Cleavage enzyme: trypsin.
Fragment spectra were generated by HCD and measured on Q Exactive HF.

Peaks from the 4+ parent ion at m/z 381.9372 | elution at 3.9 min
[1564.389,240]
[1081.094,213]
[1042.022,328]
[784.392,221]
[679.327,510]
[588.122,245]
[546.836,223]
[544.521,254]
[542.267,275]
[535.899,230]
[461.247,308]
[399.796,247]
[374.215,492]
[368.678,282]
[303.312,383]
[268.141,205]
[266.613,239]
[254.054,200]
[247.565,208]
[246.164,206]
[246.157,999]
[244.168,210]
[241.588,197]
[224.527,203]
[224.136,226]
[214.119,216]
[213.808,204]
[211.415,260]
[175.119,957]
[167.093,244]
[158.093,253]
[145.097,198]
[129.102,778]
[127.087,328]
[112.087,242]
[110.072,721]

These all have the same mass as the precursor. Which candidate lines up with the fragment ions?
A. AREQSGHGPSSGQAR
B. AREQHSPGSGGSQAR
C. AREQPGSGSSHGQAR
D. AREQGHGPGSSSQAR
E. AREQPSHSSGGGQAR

(D)
Count of matched b and y ions: 3 for A, 4 for B, 3 for C, 7 for D and 3 for E.

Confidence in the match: 99%
Annotated peaks: 246.16 (y2), 175.12 (y1), 110.07 (Imm-H), 679.33 (b6), 374.22 (y3), 461.25 (y4), 368.68 (b7^2), 542.27 (b5), 158.09 (y1-NH3), 112.09 (Imm-R-NH3)